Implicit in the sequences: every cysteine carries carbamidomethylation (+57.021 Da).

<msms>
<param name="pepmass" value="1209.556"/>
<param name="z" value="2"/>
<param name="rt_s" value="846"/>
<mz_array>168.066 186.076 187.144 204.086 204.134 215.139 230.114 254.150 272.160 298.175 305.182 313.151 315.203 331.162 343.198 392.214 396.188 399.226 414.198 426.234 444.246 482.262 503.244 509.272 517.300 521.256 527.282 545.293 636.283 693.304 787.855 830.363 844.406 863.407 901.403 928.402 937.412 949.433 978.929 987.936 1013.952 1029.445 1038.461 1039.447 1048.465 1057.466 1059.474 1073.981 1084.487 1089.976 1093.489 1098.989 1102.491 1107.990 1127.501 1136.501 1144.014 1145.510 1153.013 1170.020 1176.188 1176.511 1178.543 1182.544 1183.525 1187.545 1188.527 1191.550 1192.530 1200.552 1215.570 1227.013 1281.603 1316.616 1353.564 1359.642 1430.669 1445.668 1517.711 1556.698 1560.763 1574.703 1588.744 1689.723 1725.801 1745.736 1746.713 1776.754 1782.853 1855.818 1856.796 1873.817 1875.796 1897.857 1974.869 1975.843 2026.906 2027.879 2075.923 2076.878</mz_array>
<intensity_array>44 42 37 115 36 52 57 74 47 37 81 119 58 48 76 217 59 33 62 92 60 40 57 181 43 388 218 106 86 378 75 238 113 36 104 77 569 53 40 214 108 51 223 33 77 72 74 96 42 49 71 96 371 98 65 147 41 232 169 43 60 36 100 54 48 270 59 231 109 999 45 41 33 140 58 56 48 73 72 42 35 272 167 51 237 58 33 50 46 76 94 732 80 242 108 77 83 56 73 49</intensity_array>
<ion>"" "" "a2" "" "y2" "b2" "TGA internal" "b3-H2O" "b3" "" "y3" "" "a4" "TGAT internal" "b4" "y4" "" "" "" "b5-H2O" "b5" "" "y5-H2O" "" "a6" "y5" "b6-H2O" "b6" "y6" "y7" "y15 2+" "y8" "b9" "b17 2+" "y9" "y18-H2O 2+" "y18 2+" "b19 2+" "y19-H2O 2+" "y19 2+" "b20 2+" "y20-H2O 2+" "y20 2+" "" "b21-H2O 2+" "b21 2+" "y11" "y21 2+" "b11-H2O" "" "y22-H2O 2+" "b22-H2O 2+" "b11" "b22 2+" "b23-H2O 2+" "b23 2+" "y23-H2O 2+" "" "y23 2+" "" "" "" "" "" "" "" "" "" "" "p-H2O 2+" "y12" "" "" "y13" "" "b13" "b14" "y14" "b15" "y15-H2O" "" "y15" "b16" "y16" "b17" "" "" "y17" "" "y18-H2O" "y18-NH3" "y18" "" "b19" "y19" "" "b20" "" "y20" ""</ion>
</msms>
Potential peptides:
#1 LTGATTPSDEETRASAHGDESTGK [0.99]
Modified residues: none
Chemical formula: C96H156N30O43
Matched intensity: 78%
Bond coverage: 23 of 23
Order not fixed by the main ion series: none

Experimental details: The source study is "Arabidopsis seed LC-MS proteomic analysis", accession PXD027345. The origin of the sample is Arabidopsis thaliana. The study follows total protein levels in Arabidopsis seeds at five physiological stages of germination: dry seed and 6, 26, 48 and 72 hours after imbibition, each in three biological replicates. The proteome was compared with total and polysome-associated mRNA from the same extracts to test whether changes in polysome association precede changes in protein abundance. Recorded for this sample: strain: Columbia-0; material: germinating seeds; genotype: wild type; extract: total protein, chloroform/methanol precipitation, tryptic digest. Proteolytic enzyme: trypsin. Mass spectrometer Q Exactive HF, fragmentation HCD.